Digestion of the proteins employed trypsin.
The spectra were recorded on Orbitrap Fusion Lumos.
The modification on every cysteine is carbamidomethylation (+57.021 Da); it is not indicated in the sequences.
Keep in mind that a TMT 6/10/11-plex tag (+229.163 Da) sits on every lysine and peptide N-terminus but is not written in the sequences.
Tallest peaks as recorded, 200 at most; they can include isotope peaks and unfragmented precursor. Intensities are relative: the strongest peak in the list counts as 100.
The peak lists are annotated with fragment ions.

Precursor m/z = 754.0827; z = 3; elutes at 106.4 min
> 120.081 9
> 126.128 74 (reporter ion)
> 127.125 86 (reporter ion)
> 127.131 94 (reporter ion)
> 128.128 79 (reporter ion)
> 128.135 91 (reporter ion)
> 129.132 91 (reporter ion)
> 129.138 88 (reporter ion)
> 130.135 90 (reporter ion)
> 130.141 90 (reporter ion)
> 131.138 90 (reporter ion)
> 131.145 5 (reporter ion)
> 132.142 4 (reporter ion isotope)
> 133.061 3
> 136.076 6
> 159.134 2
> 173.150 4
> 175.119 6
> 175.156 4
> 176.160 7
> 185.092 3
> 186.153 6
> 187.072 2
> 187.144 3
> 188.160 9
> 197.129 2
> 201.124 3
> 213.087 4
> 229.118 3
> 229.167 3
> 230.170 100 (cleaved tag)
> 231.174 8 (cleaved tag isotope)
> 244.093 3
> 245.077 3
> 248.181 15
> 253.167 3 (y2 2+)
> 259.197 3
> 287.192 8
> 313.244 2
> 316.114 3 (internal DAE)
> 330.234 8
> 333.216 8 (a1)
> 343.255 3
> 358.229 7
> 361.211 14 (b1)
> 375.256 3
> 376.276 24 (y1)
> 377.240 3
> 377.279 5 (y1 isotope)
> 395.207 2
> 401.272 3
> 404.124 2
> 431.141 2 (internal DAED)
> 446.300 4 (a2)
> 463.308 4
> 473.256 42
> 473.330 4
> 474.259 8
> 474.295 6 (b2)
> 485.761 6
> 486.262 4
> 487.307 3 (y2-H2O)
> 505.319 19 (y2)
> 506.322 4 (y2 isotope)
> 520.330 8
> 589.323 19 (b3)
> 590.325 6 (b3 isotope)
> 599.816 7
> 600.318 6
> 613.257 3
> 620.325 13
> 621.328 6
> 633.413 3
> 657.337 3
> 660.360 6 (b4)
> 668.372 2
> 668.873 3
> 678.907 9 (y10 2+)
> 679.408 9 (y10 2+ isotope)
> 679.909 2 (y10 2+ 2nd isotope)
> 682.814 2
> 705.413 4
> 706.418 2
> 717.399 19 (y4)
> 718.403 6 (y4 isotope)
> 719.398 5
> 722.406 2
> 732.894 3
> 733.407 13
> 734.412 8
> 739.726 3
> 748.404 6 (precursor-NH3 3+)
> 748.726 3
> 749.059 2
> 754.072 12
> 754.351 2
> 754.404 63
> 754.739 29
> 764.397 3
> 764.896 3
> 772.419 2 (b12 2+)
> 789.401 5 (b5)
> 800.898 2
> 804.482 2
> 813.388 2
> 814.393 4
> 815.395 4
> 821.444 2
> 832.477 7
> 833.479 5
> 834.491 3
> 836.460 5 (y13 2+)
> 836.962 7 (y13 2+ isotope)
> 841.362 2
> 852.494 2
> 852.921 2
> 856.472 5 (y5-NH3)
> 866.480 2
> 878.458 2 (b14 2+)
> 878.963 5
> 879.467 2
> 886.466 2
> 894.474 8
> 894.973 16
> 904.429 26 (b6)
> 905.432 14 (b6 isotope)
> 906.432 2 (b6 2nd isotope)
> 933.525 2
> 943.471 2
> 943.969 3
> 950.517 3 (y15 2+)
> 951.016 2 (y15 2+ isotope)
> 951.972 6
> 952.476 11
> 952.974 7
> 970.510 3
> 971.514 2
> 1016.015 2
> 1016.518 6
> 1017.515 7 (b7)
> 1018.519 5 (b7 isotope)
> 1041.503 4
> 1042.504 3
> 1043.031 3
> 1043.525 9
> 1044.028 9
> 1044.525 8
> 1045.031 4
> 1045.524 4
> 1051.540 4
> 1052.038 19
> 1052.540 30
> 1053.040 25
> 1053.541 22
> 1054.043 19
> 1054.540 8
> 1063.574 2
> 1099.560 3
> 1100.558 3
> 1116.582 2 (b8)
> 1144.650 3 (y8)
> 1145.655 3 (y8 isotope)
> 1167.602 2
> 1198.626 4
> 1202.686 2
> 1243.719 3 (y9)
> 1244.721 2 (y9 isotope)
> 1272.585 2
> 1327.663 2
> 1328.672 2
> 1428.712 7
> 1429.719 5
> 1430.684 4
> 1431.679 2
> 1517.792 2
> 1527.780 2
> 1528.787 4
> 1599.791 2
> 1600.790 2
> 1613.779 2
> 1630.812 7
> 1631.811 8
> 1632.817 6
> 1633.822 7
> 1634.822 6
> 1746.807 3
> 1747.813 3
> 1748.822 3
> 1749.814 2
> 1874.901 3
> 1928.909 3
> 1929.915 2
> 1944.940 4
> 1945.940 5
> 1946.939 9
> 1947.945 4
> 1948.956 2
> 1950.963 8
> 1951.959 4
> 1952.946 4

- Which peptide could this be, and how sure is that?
  MLDAEDIVGTLRPDEK
Reliability: almost certain
Could also be: none